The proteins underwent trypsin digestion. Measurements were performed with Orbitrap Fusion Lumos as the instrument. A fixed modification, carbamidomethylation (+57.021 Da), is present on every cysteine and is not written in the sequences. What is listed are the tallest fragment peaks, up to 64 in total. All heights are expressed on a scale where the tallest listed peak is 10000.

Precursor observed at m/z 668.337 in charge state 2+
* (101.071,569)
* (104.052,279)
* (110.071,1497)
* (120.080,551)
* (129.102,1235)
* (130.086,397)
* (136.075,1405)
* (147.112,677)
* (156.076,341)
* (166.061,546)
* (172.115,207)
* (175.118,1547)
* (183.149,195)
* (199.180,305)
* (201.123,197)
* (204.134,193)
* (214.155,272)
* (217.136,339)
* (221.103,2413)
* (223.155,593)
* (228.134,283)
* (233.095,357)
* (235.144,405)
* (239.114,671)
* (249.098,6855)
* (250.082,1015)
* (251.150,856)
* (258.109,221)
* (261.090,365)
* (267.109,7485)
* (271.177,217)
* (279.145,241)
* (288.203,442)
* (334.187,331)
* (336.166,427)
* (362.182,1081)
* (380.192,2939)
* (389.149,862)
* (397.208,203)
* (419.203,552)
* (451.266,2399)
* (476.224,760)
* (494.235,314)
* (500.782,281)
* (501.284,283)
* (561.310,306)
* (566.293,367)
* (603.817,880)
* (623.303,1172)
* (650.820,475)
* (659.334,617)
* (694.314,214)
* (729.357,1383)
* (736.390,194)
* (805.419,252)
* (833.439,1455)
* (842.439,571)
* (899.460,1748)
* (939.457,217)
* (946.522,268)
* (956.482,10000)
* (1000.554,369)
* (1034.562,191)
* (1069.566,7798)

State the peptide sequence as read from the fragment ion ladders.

The precursor at m/z 668.337, charge 2+, has a neutral mass of 1334.659 Da.

y ions, from the C-terminus, starting at water plus a proton (19.018):
y1 175.118: +156.100 = R
y2 288.203: +113.085 = L/I
y3 451.266: +163.063 = Y
y4 566.293: +115.027 = D
y5 729.357: +163.064 = Y
y6 842.439: +113.082 = L/I
y7 899.460: +57.021 = G
y8 956.482: +57.022 = G
y9 1069.566: +113.084 = L/I
Gap from the last y ion to MH+: 266.10 = a mass that would fit E + H

b series from the N-terminal end, starting value H+ (1.007):
b2 267.109: +266.102 = a mass that would fit E + H
b3 380.192: +113.083 = L/I
b(n) 494.235: +114.043 = a gap consistent with N, or G + G

From these steps alone: [gap 266.102]LGGLYDYLR. Mass does not tell L from I, so L stands for either.

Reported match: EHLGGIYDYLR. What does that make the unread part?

Gap 266.102 -> EH (266.102)
Total: 1334.662 Da calculated, 1334.659 Da from the precursor.

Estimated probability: 0.99
Fragment assignments:
m/z 110.071: imm(H)
m/z 136.075: imm(Y)
m/z 175.118: y(1)
m/z 223.155: internal HL-28
m/z 228.134: internal LGG
m/z 239.114: a(2)
m/z 249.098: b(2)-18
m/z 251.150: internal HL
m/z 267.109: b(2)
m/z 271.177: y(2)-17
m/z 288.203: y(2)
m/z 362.182: b(3)-18
m/z 380.192: b(3)
m/z 419.203: b(4)-18
m/z 451.266: y(3)
m/z 476.224: b(5)-18
m/z 494.235: b(5)
m/z 566.293: y(4)
m/z 603.817: y(10)^2
m/z 659.334: p-18^2
m/z 729.357: y(5)
m/z 842.439: y(6)
m/z 899.460: y(7)
m/z 939.457: y(8)-17
m/z 956.482: y(8)
m/z 1069.566: y(9)
Probably co-isolated: MEQLPLPESYK [z=2] - y(1) 147.112, b(2) 261.090, b(3) 389.149, y(3) 397.208, y(5) 623.303, y(6) 736.390, y(7) 833.439, y(8) 946.522